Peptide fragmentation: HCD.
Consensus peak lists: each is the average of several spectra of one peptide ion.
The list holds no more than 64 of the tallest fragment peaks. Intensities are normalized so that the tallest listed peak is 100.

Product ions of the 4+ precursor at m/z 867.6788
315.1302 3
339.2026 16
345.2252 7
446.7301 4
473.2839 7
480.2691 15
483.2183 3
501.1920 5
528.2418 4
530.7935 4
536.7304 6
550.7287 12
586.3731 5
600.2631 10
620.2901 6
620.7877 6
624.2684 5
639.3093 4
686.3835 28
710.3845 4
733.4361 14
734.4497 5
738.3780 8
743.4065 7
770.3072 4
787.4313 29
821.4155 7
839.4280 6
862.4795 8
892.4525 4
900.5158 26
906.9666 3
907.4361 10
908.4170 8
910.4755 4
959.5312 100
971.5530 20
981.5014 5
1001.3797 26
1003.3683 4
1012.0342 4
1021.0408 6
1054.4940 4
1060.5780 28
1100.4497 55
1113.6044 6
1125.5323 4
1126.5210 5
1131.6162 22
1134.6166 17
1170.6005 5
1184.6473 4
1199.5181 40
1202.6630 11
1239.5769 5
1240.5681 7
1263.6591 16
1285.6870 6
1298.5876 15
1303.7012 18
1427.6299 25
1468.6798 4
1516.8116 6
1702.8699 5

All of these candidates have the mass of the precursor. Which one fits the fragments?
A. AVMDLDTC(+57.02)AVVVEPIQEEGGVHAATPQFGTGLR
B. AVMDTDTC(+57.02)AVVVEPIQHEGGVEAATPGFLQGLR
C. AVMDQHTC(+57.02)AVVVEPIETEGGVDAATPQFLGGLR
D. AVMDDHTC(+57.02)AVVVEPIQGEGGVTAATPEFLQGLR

Final answer: D, AVMDDHTC(+57.02)AVVVEPIQGEGGVTAATPEFLQGLR. Matching the b and y ions to the spectrum gives 1 for A, 6 for B, 2 for C and 24 for D.

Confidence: near certain
Labelled peaks:
ion	m/z
int(QGE)	315.13
int(PIQ)	339.20
y3	345.23
y4	473.28
y8²⁺	480.27
b9²⁺	501.19
y9²⁺	530.79
b10²⁺	550.73
y5	586.37
b11²⁺	600.26
y6	733.44
y6 iso1	734.45
b7	770.31
y7	862.48
y18-H2O²⁺	906.97
y8	959.53
b9	1001.38
y20-H2O²⁺	1012.03
y20²⁺	1021.04
y9	1060.58
b10	1100.45
y10-H2O	1113.60
y10	1131.62
b11	1199.52
y11	1202.66
y12-H2O	1285.69
b12	1298.59
y12	1303.70
b13	1427.63
y15	1516.81
y17	1702.87